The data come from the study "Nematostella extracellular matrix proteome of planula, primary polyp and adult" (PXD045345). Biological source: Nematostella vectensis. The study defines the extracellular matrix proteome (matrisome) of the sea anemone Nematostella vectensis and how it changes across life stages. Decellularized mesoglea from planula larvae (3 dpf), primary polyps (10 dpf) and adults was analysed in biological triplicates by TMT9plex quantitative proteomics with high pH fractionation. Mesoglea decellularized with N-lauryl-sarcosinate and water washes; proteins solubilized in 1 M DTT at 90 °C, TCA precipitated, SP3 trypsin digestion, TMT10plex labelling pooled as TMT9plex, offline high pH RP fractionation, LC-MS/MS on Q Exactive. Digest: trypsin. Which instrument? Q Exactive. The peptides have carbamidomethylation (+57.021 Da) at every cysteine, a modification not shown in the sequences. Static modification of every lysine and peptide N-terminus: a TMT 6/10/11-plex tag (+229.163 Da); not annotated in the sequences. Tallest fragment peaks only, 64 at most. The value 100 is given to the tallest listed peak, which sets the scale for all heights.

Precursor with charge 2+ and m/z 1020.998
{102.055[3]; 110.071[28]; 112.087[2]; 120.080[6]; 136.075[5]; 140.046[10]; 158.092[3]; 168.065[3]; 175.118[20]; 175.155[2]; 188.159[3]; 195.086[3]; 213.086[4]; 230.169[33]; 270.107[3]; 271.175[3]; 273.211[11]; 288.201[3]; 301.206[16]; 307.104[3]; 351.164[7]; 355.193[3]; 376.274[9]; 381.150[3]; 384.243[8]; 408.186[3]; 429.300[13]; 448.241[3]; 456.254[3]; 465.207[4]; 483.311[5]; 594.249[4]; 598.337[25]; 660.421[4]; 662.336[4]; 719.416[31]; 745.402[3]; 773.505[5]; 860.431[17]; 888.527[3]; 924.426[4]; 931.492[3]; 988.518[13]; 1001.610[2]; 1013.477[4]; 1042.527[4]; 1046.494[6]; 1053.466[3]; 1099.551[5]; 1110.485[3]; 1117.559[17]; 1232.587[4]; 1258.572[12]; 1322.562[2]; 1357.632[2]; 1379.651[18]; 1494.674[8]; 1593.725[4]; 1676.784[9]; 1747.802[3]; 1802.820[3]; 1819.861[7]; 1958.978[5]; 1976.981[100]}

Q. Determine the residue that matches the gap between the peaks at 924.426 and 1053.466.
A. The step is 129.040; glutamate (E) has residue mass 129.043 and matches it.

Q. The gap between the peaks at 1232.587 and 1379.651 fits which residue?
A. The match is phenylalanine (F): gap 147.064, residue mass 147.068.

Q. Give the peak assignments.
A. 175.12: y1 +R, 288.20: y2 +L, 719.42: y6, 931.49: y8 +PD, 988.52: y9 +G, 1117.56: y10 +E, 1232.59: y11 +D, 1379.65: y12 +F, 1494.67: y13 +D, 1593.73: y14 +V, 301.21: b1 +A, 448.24: b2 +M(ox), 662.34: b4 +VD, 924.43: b6 +FD, 1053.47: b7 +E, 1110.49: b8 +G, 1322.56: b10 +PD, 158.09: y1-NH3, 271.18: y2-NH3, 456.25: y4-NH3, 1099.55: y10-H2O, 1676.78: y15-CH4SO, 384.24: b2-CH4SO, 483.31: b3-CH4SO, 598.34: b4-CH4SO, 745.40: b5-CH4SO, 860.43: b6-CH4SO, 1046.49: b8-CH4SO, 1258.57: b10-CH4SO, 1357.63: b11-CH4SO, 273.21: a1, 270.11: int GPD, 102.06: immonium E, 112.09: immonium R-NH3, 120.08: immonium F, 230.17: intact tag

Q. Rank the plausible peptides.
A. AM(ox)VDFDEGPDVFNALR
Estimated probability: 0.99
Other possibilities: none close

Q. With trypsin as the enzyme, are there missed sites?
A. No missed cleavages.

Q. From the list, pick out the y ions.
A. y1, y2, y6, y8, y9, y10, y11, y12, y13 and y14.